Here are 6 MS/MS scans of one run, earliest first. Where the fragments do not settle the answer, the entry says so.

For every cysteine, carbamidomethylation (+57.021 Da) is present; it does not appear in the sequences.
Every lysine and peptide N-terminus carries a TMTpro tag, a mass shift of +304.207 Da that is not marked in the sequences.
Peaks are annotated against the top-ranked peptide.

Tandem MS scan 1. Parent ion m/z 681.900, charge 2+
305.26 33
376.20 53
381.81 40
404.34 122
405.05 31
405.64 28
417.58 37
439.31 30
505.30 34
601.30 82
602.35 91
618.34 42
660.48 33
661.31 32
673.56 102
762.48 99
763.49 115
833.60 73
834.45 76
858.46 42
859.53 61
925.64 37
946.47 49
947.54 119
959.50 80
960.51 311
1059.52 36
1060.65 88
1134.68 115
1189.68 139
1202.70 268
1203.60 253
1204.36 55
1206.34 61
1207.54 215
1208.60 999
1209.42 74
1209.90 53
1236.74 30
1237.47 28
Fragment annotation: 601.30: y5, 858.46: y8 +GAE, 959.50: y9 +T, 404.34: b1 +V, 505.30: b2 +T, 762.48: b5 +GAE, 833.60: b6 +A, 946.47: b7 +L, 1059.52: b8 +L, 376.20: a1
First choice: VTGAEALLER - 0.90
Modifications: only the fixed ones
Theoretical neutral mass: 1361.7839 Da
Order not shown by the fragments: G3-E5, E9-R10

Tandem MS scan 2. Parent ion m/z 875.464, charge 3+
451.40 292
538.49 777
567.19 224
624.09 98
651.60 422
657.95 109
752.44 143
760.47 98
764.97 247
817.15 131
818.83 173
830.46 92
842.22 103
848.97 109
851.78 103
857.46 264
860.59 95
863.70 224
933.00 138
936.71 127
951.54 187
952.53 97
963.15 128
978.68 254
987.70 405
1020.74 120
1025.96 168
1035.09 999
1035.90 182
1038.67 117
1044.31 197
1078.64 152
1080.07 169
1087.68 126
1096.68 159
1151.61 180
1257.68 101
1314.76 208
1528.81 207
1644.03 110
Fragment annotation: 451.40: y1 +K, 538.49: y2 +S, 651.60: y3 +I, 752.44: y4 +T, 1096.68: y8, 951.54: b5, 1038.67: b6 +S, 1151.61: b7 +L, 1314.76: b8 +Y, 657.95: b8(2+), 1528.81: b10 +DV, 764.97: b10(2+), 987.70: b15(2+), 1044.31: b16(2+) +I, 1087.68: b17(2+) +S, 842.22: b12-H2O(2+), 978.68: b15-H2O(2+), 1035.09: b16-H2O(2+), 1078.64: y8-H2O or b17-H2O(2+), 952.53: b5 13C
First choice: LEWAFSLYDVDGN(deam)GTISK - 0.80

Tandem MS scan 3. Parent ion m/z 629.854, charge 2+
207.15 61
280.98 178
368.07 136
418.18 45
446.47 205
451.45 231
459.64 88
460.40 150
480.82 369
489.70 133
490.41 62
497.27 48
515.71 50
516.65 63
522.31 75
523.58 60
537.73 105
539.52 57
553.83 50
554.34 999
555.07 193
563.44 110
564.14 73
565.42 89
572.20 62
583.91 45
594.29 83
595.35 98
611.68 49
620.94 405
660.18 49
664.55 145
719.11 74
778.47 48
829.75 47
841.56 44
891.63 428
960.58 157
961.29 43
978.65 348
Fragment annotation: 280.98: y2 +FD, 368.07: y3 +S, 595.35: y6 +GGL, 841.56: y8 +FV, 565.42: b2 +LF, 664.55: b3 +V, 778.47: b5 +GG, 891.63: b6 +L, 978.65: b7 +S, 960.58: b7-H2O, 620.94: p-H2O(2+)
First choice: LFVGGLSFD - 0.99
Modifications: only the fixed ones
Theoretical neutral mass: 1257.6930 Da
Order not shown by the fragments: F8-D9

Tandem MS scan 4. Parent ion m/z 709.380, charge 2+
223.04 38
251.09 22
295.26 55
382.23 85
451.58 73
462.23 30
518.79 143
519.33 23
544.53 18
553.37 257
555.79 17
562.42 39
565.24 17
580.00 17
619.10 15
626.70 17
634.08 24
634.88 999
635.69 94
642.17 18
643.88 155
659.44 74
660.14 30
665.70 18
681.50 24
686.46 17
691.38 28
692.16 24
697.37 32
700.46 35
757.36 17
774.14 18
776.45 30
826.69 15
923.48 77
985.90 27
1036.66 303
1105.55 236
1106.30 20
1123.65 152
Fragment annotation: 295.26: y2 +YL, 382.23: y3 +S, 776.45: b4, 923.48: b5 +F, 1036.66: b6 +I, 1123.65: b7 +S, 1105.55: b7-H2O, 519.33: a2, 700.46: p-H2O(2+)
First choice: ELNDFISYL - 0.99
Modifications: only the fixed ones
Theoretical neutral mass: 1416.7461 Da
Order not shown by the fragments: E1-D4, Y8-L9

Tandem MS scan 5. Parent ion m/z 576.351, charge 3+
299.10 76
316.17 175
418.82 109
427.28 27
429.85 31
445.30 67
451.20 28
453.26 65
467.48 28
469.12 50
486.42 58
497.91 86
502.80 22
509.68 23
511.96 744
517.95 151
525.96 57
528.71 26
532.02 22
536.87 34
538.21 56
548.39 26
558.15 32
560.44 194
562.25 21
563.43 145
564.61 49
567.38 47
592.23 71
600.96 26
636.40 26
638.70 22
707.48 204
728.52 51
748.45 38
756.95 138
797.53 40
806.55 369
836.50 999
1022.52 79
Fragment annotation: 316.17: b4(2+), 536.87: b8(2+), 600.96: b10(2+) +AG, 636.40: b11(2+) +A, 756.95: b14(2+) +LAG, 806.55: b15(2+) +V, 563.43: b9-H2O(2+)
First choice: VGGINLLTAGALAGVP - 0.60

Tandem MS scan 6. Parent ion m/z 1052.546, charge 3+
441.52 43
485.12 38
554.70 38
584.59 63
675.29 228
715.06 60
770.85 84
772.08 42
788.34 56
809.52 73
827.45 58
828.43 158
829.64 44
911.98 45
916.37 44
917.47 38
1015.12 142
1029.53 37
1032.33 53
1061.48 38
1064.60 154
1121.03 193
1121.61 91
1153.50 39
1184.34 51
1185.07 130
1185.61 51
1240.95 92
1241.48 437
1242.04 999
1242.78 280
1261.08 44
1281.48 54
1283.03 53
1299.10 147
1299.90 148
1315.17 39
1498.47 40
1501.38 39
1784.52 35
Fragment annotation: 675.29: y6, 788.34: y7 +I, 916.37: y8 +Q, 1029.53: y9 +L, 770.85: b11(2+), 828.43: b12(2+) +N, 1121.03: b17(2+), 1185.07: b18(2+) +Q, 1241.48: b19(2+) +I, 1299.10: b20(2+) +D
First choice: LTRPGSSYFNLNPFEVLQIDPEVTD - 0.90
Modifications: only the fixed ones
Theoretical neutral mass: 3154.6147 Da
Order not shown by the fragments: L1-L11, P13-V16, P21-D25

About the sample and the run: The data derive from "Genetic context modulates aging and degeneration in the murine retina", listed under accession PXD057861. Sample organism: Mus musculus. Proteomics part of a multi-omics study of retinal aging across nine genetically diverse mouse strains (C57BL/6J, 129S1/SvImJ, NZO/HlLtJ, WSB/EiJ, CAST/EiJ, PWK/PhJ, NOD/ShiLtJ, A/J, BALB/cJ) at 4, 12 and 18+ months in both sexes. Retinal samples were randomized into TMTpro 16-plex multiplexes with a pooled carrier channel, so each run mixes strains and ages. Sample conditions: material: retina; mixed conditions: nine mouse strains at 4, 12 and 18 months, both sexes, plus pooled carrier channel. Enzyme used for proteolysis: trypsin. Spectra from Orbitrap Eclipse, fragmentation method CID. MS2 resolution: low (0.5 m/z tolerance).